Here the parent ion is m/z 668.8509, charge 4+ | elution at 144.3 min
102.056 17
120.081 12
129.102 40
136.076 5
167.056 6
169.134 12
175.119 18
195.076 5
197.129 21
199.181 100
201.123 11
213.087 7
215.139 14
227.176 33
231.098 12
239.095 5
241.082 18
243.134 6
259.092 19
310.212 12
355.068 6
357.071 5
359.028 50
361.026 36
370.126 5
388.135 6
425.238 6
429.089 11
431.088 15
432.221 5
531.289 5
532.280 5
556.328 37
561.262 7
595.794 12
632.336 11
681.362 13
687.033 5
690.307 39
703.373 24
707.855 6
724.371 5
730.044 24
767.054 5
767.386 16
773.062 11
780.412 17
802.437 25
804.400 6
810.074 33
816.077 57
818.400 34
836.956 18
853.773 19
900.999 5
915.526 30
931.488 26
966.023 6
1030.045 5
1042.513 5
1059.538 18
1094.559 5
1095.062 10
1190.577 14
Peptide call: LLEEEEEKLKQLMQLKEEQER
ID confidence: 0.99
Could also be: none
Mods: none; Monoisotopic mass: 2671.3738 Da; Error: +0.2 ppm; Matched intensity: 55%; Backbone bonds with an ion: 16 of 20; Order not fixed by the main ion series: K10-L12, Q19-E20
Peaks accounted for: E immonium = 102.056, y1 = 175.119, a2 = 199.181, internal LE-CO = 215.139, b2 = 227.176, internal EE-CO = 231.098, internal EE-H2O = 241.082, internal LE = 243.134, internal EE = 259.092, internal EEE-H2O = 370.126, internal EEE = 388.135, y3 = 432.221, y4 = 561.262, y9++ = 595.794, y16+++ = 687.033, y5 = 690.307, y11-NH3++ = 707.855, y17+++ = 730.044, y18+++ = 773.062, y12++ = 780.412, y19+++ = 816.077, y6 = 818.400, y13++ = 836.956, y20+++ = 853.773, y14++ = 900.999, y7 = 931.488, y16++ = 1030.045, y8-NH3 = 1042.513, y8 = 1059.538, y17++ = 1094.559, y17++ M+1 = 1095.062, y9 = 1190.577

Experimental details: Sample origin: Homo sapiens. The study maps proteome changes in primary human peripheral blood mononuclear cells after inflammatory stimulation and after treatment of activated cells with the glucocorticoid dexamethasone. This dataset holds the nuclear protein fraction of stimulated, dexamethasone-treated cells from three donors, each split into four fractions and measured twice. The sample: material: peripheral blood mononuclear cells; treatment: inflammatory stimulation plus dexamethasone; extract: nuclear proteins; method: Q Exactive LC-MS/MS. Proteins were proteolysed with trypsin. Fragmentation was carried out by HCD.